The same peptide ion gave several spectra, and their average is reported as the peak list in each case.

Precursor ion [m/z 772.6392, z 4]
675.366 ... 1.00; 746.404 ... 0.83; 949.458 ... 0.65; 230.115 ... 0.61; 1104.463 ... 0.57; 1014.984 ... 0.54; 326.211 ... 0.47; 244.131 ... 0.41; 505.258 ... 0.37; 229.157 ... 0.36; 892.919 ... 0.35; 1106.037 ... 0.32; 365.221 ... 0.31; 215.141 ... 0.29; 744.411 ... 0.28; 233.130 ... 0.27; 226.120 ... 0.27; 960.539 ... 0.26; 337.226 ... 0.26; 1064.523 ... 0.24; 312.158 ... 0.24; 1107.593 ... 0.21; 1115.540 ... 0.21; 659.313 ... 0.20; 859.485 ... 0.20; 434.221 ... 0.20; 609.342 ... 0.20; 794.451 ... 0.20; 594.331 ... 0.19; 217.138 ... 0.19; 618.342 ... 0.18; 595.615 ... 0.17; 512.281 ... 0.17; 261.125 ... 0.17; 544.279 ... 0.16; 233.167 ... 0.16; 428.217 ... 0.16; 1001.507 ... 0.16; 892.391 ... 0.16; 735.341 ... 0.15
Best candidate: Q(-17.03)AEKEGHEPDPRVEQALMVTIAGIAAGMR
How sure: 90%
Other possibilities: n/a
Mods: cyclisation to pyroglutamate on Q1
Elemental formula: C131H215N39O43S2
Bonds covered: 12 of 28
Stretches of unproven order: Q1-E8, P9-D10, P11-A16, A26-R29
Fragment matches: internal-TI at 215.141 | internal-VEQA at 428.217 | y4 at 434.221 | y5 at 505.258 | b16 3+ at 595.615 | y6 at 618.342 | y7 at 675.366 | y8 at 746.404 | y9 at 859.485 | b8 at 892.391 | b16 2+ at 892.919 | b17 2+ at 949.458 | y10 at 960.539 | b18 2+ at 1014.984 | b19 2+ at 1064.523 | b10 at 1104.463 | b20-H2O 2+ at 1106.037

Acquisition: The sample under study is from Escherichia coli. The technique used to fragment the peptides was HCD.